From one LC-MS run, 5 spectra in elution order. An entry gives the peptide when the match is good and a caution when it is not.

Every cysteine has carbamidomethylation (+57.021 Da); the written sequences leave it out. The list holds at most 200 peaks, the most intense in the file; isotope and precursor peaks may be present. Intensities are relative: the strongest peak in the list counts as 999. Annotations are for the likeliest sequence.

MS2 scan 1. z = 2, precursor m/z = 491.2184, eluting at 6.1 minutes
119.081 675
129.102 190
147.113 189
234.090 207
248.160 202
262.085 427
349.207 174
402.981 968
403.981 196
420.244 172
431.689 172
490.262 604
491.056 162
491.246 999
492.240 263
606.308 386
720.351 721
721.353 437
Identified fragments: 129.102 [y1-H2O] | 147.113 [y1] | 234.090 [a2] | 248.160 [y2] | 262.085 [b2] | 349.207 [y3] | 420.244 [y4] | 431.689 [y8-H2O^2] | 606.308 [y6] | 720.351 [y7] | 721.353 [y7 M+1]
Peptide: TCNADATTK
Estimated confidence: 99%
Monoisotopic mass: 980.4233 Da
Backbone bonds with an ion: 6 of 8
Precursor neutral mass: 980.422 Da

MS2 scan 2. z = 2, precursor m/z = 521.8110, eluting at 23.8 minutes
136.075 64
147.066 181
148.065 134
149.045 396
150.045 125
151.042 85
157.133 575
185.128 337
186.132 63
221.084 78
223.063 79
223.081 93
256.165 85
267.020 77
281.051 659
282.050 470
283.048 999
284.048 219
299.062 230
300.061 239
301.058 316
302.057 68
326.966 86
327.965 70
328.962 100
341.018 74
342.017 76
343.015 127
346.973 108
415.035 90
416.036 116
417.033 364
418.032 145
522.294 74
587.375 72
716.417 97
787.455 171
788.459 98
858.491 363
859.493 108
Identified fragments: 157.133 [a2] | 185.128 [b2] | 186.132 [b2 M+1] | 256.165 [b3] | 587.375 [y5] | 716.417 [y6] | 787.455 [y7] | 788.459 [y7 M+1] | 858.491 [y8] | 859.493 [y8 M+1]
Peptide: ALAAEVVELK
Estimated confidence: 90%
Monoisotopic mass: 1041.6070 Da
Backbone bonds with an ion: 4 of 9
Precursor neutral mass: 1041.607 Da

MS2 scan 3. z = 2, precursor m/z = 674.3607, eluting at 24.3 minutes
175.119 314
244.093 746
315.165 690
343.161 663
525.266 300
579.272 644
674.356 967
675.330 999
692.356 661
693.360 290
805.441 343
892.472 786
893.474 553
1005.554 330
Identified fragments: 244.093 [b3] | 315.165 [a4] | 343.161 [b4] | 525.266 [b6-H2O] | 579.272 [y7] | 674.356 [p^2] | 692.356 [y8] | 693.360 [y8 M+1] | 805.441 [y9] | 892.472 [y10] | 893.474 [y10 M+1] | 1005.554 [y11]
Peptide: AGDVISIIGSSGSGK
Estimated confidence: 90%
Monoisotopic mass: 1346.7042 Da
Backbone bonds with an ion: 6 of 14
Precursor neutral mass: 1346.707 Da

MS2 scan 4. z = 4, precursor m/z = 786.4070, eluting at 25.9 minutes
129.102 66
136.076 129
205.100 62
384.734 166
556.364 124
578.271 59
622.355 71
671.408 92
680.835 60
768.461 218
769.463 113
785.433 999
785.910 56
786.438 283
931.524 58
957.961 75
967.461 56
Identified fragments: 129.102 [y1-H2O] | 136.076 [Imm-Y] | 384.734 [y7^2] | 622.355 [internal-PPAEVK] | 671.408 [y6] | 768.461 [y7] | 769.463 [y7 M+1] | 931.524 [y8] | 957.961 [b19^2]
Peptide: FPNGNQAATALVDKDISGDPSIYPPAEVKK
Estimated confidence: 60%
Precursor neutral mass: 3141.599 Da

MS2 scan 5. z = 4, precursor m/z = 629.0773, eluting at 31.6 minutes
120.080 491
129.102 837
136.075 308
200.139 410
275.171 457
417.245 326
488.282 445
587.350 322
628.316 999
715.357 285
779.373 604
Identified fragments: 120.080 [Imm-F] | 129.102 [a2] | 200.139 [internal-AK] | 275.171 [y2] | 417.245 [y4] | 488.282 [y5] | 587.350 [y6] | 779.373 [b15^2]
Peptide: VGEGIEKPVDDFAAEVAAQVAAAKQ
Estimated confidence: 60%
Precursor neutral mass: 2512.280 Da

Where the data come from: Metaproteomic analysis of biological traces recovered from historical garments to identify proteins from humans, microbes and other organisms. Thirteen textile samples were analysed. Recorded for this sample: material: biological traces on historical clothing; extract: SDS-PAGE single band, trypsin digest. Digestion: trypsin. Measured on Orbitrap Astral.